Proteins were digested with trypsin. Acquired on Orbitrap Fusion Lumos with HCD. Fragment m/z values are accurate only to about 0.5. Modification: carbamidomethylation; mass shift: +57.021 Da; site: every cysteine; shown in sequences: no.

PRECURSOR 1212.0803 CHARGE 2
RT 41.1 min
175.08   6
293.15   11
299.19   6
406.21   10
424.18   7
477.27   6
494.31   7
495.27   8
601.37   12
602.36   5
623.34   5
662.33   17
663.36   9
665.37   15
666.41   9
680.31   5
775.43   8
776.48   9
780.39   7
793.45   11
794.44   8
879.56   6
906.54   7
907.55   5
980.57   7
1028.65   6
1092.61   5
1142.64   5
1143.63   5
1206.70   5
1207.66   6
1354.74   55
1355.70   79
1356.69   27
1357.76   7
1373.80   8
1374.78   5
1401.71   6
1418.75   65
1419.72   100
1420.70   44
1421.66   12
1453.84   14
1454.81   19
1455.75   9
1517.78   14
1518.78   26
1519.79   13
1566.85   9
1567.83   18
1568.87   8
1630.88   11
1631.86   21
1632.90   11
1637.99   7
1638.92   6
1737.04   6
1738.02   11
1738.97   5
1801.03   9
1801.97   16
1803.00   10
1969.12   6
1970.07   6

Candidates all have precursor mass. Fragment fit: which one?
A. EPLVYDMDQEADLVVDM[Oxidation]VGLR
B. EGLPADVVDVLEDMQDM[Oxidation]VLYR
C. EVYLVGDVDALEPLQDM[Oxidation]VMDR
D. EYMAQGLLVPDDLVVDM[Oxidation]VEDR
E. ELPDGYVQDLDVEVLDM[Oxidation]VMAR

Candidate D. Matching the b and y ions to the spectrum gives 4 for A, 1 for B, 2 for C, 16 for D and 4 for E.

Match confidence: 0.99
Peak identities:
- 175.08: y1
- 293.15: b2
- 406.21: b3-H2O
- 424.18: b3
- 477.27: b4-H2O
- 495.27: b4
- 623.34: b5
- 662.33: b6-H2O
- 665.37: y5
- 680.31: b6
- 775.43: b7-H2O
- 776.48: b7-NH3
- 780.39: y6
- 793.45: b7
- 879.56: y7
- 906.54: b8
- 1206.70: y10
- 1401.71: y12-NH3
- 1418.75: y12
- 1517.78: y13
- 1630.88: y14
- 1801.03: y16